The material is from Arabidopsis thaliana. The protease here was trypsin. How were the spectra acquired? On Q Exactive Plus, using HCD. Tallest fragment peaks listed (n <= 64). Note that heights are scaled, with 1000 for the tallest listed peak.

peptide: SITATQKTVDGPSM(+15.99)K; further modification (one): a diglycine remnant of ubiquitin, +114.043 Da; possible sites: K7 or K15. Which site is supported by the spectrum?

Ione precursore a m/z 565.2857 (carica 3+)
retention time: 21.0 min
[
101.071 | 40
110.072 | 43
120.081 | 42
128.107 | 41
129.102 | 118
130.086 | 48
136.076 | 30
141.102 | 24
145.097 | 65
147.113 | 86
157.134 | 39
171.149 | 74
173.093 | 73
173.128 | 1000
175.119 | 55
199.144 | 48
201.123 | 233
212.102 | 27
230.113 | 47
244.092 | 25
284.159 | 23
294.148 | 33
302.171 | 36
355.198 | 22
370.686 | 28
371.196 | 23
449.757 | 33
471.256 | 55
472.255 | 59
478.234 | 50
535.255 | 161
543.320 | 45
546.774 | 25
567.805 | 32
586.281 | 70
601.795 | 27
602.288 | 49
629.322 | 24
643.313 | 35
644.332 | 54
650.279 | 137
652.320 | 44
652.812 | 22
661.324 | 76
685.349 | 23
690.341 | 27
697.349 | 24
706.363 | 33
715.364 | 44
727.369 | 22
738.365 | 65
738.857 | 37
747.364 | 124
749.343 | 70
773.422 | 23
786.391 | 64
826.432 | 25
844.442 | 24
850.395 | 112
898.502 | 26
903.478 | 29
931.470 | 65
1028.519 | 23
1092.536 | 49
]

The observation of y5+ at 535.255, y6+ at 650.279 and y8+ at 850.395 is consistent with K7 and inconsistent with K15. Result: site K7, SITATQK(+114.04)TVDGPSM(+15.99)K.

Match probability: 99%
Ions assigned: 147.113 (y1+); 294.148 (y2+); 478.234 (y4+); 535.255 (y5+); 650.279 (y6+); 749.343 (y7+); 850.395 (y8+); 1092.536 (y9+); 546.774 (y9++); 661.324 (y11++); 747.364 (y13++); 201.123 (b2+); 302.171 (b3+); 844.442 (b7+); 129.102 (y1-H2O+); 130.086 (y1-NH3+); 471.256 (y5-CH4SO+); 586.281 (y6-CH4SO+); 685.349 (y7-CH4SO+); 601.795 (y10-H2O++); 602.288 (y10-NH3++); 629.322 (y11-CH4SO++); 652.320 (y11-H2O++); 652.812 (y11-NH3++); 715.364 (y13-CH4SO++); 738.365 (y13-H2O++); 738.857 (y13-NH3++); 284.159 (b3-H2O+); 355.198 (b4-H2O+); 826.432 (b7-H2O+); 173.128 (a2+); 145.097 (internal-TA-CO); 173.093 (internal-TA); 212.102 (internal-TQ-H2O); 230.113 (internal-TQ); 472.255 (internal-TQK(+114.04)); 101.071 (imm. Q)